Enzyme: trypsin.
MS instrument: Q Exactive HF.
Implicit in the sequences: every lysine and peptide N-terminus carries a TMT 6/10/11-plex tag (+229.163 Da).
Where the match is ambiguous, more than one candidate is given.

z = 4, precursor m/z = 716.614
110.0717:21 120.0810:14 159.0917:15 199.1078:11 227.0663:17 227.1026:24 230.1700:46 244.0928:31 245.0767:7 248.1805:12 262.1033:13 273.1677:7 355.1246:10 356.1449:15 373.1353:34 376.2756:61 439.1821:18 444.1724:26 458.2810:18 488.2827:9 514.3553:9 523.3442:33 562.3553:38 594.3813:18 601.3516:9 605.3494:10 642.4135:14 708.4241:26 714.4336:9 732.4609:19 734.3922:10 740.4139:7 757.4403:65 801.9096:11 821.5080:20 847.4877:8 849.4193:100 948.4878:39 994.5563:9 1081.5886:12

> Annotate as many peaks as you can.
376.2756: y1 +K | 562.3553: y2 +W | 732.4609: y4 +GI | 847.4877: y5 +D | 994.5563: y6 +F | 1081.5886: y7 +S | 801.9096: y12++ | 458.2810: b2 +ID | 605.3494: b3 +F | 734.3922: b4 +E | 849.4193: b5 +D | 948.4878: b6 +V | 273.1677: y2-NH3++ | 199.1078: internal-EP-CO | 227.0663: internal-ED-H2O | 227.1026: internal-EP | 245.0767: internal-ED | 356.1449: internal-EPE | 110.0717: Imm-H | 120.0810: Imm-F | 159.0917: Imm-W | 230.1700: tag ion

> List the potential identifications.
IDFEDVIAEPEGTHSFDGIWK
Reliability: 99%

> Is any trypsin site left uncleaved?
Missed cleavages: none.

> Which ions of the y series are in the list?
y1, y2, y4, y5, y6, y7 and y12.